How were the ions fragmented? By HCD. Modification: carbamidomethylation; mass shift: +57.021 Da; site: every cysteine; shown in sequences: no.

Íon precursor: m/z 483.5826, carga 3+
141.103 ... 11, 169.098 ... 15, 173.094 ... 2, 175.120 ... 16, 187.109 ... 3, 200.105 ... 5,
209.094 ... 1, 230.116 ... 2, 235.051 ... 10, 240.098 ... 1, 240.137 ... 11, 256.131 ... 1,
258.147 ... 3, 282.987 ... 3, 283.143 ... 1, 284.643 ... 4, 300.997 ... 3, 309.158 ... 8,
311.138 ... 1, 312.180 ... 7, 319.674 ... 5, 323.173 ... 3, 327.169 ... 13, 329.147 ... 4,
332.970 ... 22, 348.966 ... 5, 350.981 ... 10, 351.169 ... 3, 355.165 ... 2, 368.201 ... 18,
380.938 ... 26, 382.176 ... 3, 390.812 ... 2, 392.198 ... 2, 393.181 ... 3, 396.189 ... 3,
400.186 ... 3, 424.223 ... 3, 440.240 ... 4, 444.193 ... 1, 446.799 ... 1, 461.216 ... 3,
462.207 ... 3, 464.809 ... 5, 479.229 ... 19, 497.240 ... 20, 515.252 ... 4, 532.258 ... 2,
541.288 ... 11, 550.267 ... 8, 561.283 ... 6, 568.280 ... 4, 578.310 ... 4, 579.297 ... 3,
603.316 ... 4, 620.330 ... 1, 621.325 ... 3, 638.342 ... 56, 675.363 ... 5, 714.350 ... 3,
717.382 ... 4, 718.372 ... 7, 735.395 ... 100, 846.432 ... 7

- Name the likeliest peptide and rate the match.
  PAASSTAQPPTQHR
Estimated confidence: 0.99

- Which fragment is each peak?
  y1+ (175.120) | y2+ (312.180) | y3+ (440.240) | y4+ (541.288) | y5+ (638.342) | y5++ (319.674) | y6+ (735.395) | y6++ (368.201) | b2+ (169.098) | b3+ (240.137) | b4+ (327.169) | b6+ (515.252) | b8+ (714.350) | y5-H2O+ (620.330) | y6-H2O+ (717.382) | y6-NH3+ (718.372) | y7-NH3+ (846.432) | b4-H2O+ (309.158) | b5-H2O+ (396.189) | b6-H2O+ (497.240) | b7-H2O+ (568.280) | a2+ (141.103) | int TA (173.094) | int AQ (200.105) | int TQ (230.116) | int QPP (323.173) | int QPPT (424.223) | int PPTQH (561.283)

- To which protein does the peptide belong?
  Interferon regulatory factor 2-binding protein 1 (IRF2BP1, Q8IU81), residues 454 to 467.

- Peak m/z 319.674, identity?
  Identity of m/z 319.674: y5++ - the last 5 residues (PTQHR), charge 2+.

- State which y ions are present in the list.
  y1, y2, y3, y4, y5 and y6.